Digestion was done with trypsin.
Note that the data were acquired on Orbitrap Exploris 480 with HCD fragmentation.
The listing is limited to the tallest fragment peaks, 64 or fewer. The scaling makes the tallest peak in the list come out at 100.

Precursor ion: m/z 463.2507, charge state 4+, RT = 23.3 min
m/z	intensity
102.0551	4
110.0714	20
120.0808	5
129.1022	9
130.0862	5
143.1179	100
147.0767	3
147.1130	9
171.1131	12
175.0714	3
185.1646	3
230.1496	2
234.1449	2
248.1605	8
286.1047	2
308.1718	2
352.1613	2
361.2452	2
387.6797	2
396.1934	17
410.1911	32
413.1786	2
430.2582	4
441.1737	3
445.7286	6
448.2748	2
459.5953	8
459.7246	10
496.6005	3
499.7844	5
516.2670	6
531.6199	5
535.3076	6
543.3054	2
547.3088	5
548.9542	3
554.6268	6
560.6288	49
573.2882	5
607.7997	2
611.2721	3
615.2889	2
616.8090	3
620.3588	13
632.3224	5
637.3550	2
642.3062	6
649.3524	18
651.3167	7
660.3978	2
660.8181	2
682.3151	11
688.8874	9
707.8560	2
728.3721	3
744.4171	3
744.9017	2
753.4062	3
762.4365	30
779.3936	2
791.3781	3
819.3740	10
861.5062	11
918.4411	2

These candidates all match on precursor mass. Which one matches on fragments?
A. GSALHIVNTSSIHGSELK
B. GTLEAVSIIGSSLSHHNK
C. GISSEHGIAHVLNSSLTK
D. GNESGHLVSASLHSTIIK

The answer is GISSEHGIAHVLNSSLTK, option C.

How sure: 99%
Annotated peaks:
mz,ion
102.0551,E immonium
110.0714,H immonium
129.1022,y1-H2O
130.0862,y1-NH3
143.1179,a2
147.0767,int SS-CO
147.1130,y1
171.1131,b2
175.0714,int SS
230.1496,a3
248.1605,y2
308.1718,int HGI
361.2452,y3
441.1737,int SSEH
448.2748,y4
459.5953,y13 3+
499.7844,y9 2+
531.6199,y15 3+
535.3076,y5
560.6288,y16 3+
620.3588,y12 2+
632.3224,y6-NH3
649.3524,y6
688.8874,y13 2+
744.9017,y14-NH3 2+
753.4062,y14 2+
762.4365,y7
861.5062,y8